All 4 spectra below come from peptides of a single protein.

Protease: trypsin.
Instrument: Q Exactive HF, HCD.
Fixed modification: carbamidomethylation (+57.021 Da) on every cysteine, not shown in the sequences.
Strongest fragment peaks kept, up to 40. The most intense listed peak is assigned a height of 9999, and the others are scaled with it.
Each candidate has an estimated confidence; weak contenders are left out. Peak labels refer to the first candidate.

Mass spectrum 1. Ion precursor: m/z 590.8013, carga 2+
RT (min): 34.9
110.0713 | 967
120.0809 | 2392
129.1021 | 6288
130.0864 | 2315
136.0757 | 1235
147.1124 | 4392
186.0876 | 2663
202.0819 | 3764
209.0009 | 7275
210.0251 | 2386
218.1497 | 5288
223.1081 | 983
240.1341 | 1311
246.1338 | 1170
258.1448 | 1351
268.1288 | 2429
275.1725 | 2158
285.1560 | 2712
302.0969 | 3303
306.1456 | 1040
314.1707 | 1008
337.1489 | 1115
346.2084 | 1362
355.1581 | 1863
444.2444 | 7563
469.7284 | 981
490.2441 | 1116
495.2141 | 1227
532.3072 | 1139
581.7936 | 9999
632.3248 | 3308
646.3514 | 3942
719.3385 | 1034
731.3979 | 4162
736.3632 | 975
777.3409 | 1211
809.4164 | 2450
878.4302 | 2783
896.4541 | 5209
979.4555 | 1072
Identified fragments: 147.1124 -> y1 | 218.1497 -> y2 | 346.2084 -> y3 | 532.3072 -> y5 | 646.3514 -> y6 | 809.4164 -> y7 | 896.4541 -> y8 | 186.0876 -> b2 | 285.1560 -> b3 | 129.1021 -> y1-18 | 130.0864 -> y1-17 | 258.1448 -> y5-17^2 | 878.4302 -> y8-18 | 268.1288 -> b3-17 | 355.1581 -> b4-17 | 581.7936 -> p-18^2 | 202.0819 -> NS internal | 136.0757 -> imm. Y
Best match: QGVSYNSVQAK (0.99)

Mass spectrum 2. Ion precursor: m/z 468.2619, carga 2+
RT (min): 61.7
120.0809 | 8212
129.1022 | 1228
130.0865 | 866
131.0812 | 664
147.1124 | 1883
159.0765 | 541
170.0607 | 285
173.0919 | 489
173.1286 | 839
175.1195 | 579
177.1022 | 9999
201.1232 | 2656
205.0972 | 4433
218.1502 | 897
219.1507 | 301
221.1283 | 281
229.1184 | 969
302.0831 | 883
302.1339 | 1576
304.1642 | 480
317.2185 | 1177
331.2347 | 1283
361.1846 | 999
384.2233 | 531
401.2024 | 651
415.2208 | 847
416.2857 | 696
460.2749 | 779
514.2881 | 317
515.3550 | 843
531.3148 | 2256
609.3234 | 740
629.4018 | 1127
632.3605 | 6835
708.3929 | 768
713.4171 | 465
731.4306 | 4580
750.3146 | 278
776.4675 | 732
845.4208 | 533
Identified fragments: 147.1124 -> y1 | 218.1502 -> y2 | 331.2347 -> y3 | 460.2749 -> y4 | 531.3148 -> y5 | 632.3605 -> y6 | 731.4306 -> y7 | 205.0972 -> b2 | 304.1642 -> b3 | 129.1022 -> y1-18 | 130.0865 -> y1-17 | 201.1232 -> y2-17 | 514.2881 -> y5-17 | 713.4171 -> y7-18 | 177.1022 -> a2 | 173.0919 -> TA internal | 302.1339 -> TAE internal | 401.2024 -> VTAE internal | 415.2208 -> TAEL internal | 120.0809 -> imm. F
Best match: GFVTAELAK (0.99)
Likely also present: GTFNVVAVK (2+), giving 159.0765 -> b2 | 317.2185 -> y3 | 416.2857 -> y4 | 515.3550 -> y5 | 629.4018 -> y6 | 776.4675 -> y7

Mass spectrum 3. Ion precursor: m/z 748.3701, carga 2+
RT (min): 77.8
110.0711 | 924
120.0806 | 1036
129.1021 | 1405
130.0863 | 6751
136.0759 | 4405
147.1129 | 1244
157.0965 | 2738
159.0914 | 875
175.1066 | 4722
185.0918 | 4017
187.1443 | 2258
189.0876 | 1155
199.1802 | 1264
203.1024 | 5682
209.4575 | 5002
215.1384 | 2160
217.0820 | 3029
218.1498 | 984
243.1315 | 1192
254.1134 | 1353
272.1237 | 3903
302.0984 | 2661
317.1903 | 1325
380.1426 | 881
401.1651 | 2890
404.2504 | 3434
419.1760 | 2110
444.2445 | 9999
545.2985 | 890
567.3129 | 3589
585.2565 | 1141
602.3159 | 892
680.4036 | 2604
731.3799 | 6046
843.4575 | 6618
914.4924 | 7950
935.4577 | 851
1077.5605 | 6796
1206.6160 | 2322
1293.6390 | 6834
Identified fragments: 147.1129 -> y1 | 404.2504 -> y4 | 567.3129 -> y5 | 680.4036 -> y6 | 843.4575 -> y7 | 914.4924 -> y8 | 1077.5605 -> y9 | 1206.6160 -> y10 | 1293.6390 -> y11 | 203.1024 -> b2 | 419.1760 -> b4 | 129.1021 -> y1-18 | 130.0863 -> y1-17 | 185.0918 -> b2-18 | 272.1237 -> b3-18 | 401.1651 -> b4-18 | 175.1066 -> a2 | 189.0876 -> TS internal | 217.0820 -> SE internal | 380.1426 -> SEY internal | 136.0759 -> imm. Y
Best match: TTSEYAYLYSGIK (0.99)

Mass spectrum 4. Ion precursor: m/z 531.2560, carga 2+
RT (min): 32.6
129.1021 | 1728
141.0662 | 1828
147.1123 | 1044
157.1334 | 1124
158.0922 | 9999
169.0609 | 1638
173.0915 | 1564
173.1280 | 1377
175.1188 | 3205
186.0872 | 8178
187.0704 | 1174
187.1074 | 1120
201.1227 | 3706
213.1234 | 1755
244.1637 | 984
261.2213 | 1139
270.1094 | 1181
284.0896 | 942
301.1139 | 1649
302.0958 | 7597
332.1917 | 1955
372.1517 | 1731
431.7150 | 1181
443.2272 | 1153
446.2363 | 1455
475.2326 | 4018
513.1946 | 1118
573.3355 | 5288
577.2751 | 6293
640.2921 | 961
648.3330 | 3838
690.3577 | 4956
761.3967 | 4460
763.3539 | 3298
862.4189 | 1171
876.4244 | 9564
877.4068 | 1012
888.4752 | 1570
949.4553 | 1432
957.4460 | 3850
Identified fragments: 147.1123 -> y1 | 332.1917 -> y3 | 446.2363 -> y4 | 577.2751 -> y5 | 690.3577 -> y6 | 761.3967 -> y7 | 876.4244 -> y8 | 186.0872 -> b2 | 301.1139 -> b3 | 372.1517 -> b4 | 129.1021 -> y1-18 | 169.0609 -> b2-17 | 284.0896 -> b3-17 | 158.0922 -> a2 | 187.0704 -> AD internal
Best match: NADAIMNGQK (0.99)

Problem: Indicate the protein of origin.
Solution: Solute-binding protein family 5 domain-containing protein (BSQ49_09670, A0A3S6QQU6, Liquorilactobacillus hordei).

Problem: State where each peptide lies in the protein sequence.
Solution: TTSEYAYLYSGIK (127-139), NADAIMNGQK (140-149), GFVTAELAK (341-349), QGVSYNSVQAK (365-375).

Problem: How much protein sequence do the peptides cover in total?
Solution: They cover 43 of 549 residues (8%).